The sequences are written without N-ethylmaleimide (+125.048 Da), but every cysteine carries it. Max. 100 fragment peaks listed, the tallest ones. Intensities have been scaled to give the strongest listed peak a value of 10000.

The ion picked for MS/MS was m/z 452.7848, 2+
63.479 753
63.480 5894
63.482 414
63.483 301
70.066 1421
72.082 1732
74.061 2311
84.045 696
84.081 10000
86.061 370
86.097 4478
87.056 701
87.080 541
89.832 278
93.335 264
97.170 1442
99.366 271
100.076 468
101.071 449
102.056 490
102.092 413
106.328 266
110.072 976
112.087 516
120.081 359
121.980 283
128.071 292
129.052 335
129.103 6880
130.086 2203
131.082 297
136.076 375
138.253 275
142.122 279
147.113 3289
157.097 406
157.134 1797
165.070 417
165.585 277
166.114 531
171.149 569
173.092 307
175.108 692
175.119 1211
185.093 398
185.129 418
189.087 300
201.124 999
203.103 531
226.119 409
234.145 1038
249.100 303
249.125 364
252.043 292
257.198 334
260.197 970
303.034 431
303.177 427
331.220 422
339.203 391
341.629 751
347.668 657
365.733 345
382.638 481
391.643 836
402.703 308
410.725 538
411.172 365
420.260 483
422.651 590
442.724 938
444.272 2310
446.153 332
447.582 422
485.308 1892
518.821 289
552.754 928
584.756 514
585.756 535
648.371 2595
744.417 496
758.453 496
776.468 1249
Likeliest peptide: KKYPQIK, fairly confident, 95%
Modifications: none; Molecular formula: C43H73N11O10; Calculated monoisotopic mass: 903.5542 Da; Explained intensity: 49%; Backbone bonds with an ion: 5 of 6; Source protein: Protein MON2 homolog (mon2, Q9VLT1); Protein's organism: Drosophila melanogaster; Observed mass: 903.555 Da; Order not shown by the fragments: P4-Q5
Ion assignments: immonium P = 70.066 | immonium Q-17 = 84.045 | immonium K-17 = 84.081 | immonium L/I = 86.097 | immonium Q = 101.071 | y(1)-18 = 129.103 | y(1)-17 = 130.086 | immonium Y = 136.076 | y(1) = 147.113 | b(2) = 257.198 | y(2) = 260.197 | internal PQI = 339.203 | b(3) = 420.260 | precursor-17(2+) = 444.272 | y(4) = 485.308 | y(5) = 648.371 | b(6) = 758.453 | y(6) = 776.468

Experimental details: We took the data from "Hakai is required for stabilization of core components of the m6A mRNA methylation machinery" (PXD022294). The sample material stems from Drosophila melanogaster. Experimental condition: strain: S2R+; material: cells; genotype: control knockdown (lacZ dsRNA). The digest was prepared with trypsin. Setup: Q Exactive Plus, HCD.